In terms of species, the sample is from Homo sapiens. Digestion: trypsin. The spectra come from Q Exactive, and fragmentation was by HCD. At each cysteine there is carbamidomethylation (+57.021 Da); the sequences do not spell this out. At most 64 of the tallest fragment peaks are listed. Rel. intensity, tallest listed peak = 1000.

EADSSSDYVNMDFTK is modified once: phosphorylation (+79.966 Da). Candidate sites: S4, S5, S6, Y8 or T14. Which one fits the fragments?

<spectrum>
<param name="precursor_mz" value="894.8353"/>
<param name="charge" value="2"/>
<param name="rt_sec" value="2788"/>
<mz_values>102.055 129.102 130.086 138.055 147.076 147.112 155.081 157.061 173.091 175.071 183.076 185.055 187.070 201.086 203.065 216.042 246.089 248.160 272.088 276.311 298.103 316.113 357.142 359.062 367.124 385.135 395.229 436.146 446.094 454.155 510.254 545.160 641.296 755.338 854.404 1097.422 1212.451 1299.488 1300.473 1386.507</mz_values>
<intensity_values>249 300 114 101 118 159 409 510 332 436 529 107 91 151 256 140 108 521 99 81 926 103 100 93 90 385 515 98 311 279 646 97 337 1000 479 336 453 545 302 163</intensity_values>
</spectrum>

Y8 accounts for y8 at 1097.422 and y9 at 1212.451, which S6 cannot do. y8 at 1097.422, y9 at 1212.451 and y10 at 1299.488 can be matched with the modification on Y8, but not with it on S5. The observation of y8 at 1097.422, y9 at 1212.451 and y10 at 1299.488 is consistent with Y8 and inconsistent with S4. The site is Y8: EADSSSDY(ph)VNMDFTK.

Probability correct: 99%
Assigned peaks: y1 at 147.112; y2 at 248.160; y3 at 395.229; y4 at 510.254; y5 at 641.296; y6 at 755.338; y7 at 854.404; y8 at 1097.422; y9 at 1212.451; y10 at 1299.488; y11 at 1386.507; b2 at 201.086; b3 at 316.113; y1-H2O at 129.102; y1-NH3 at 130.086; b2-H2O at 183.076; b3-H2O at 298.103; b4-H2O at 385.135; a1 at 102.055; a2 at 173.091; int. SS-CO at 147.076; int. SS-H2O at 157.061; int. SS at 175.071; int. DS-H2O at 185.055; int. AD at 187.070; int. DS at 203.065; int. NM at 246.089; int. DY(ph) at 359.062; int. SDY(ph) at 446.094; int. SDY(ph)V at 545.160; imm(Y(ph)) at 216.042